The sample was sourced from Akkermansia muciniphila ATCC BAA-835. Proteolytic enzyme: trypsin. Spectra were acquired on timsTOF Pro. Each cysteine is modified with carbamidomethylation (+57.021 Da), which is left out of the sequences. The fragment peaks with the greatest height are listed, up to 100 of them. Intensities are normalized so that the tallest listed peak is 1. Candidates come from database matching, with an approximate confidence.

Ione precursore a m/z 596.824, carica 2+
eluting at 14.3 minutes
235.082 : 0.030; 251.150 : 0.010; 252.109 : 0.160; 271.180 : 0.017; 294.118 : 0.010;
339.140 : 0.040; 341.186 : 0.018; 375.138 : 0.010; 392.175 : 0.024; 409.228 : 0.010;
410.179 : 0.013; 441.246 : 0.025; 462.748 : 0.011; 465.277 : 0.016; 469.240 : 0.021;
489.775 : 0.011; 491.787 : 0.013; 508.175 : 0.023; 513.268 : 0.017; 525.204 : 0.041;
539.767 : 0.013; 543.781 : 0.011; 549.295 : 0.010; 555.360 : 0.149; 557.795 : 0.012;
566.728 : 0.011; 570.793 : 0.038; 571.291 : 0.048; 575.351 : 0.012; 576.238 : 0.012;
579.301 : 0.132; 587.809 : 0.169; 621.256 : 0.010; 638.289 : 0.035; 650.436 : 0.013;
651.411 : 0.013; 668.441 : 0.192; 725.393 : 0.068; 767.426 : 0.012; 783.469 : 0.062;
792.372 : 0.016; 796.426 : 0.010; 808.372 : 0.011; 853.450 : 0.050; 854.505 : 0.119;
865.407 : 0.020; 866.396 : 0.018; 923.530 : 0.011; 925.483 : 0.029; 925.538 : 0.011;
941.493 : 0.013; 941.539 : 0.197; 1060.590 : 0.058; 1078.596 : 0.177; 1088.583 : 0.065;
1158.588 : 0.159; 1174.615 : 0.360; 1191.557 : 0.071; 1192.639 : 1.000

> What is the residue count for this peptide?
It has 11 residues.

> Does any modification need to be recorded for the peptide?
No modification to report.

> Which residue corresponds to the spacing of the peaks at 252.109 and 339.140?
They sit 87.031 apart, and that matches serine (S) (residue mass 87.032).

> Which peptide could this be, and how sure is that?
NHSADLPGIIR (confidence 0.99)

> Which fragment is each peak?
  1192.639 parent
  941.539 y9
  668.441 y6
  1078.596 y10
  252.109 b2
  555.360 y5
  854.505 y8
  783.469 y7
  1060.590 y10-H2O
  525.204 b5
  339.140 b3
  638.289 b6
  235.082 b2-NH3
  508.175 b5-NH3
  651.411 y6-NH3
  410.179 b4
  923.530 y9-H2O
  621.256 b6-NH3

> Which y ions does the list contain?
y5, y6, y7, y8, y9 and y10.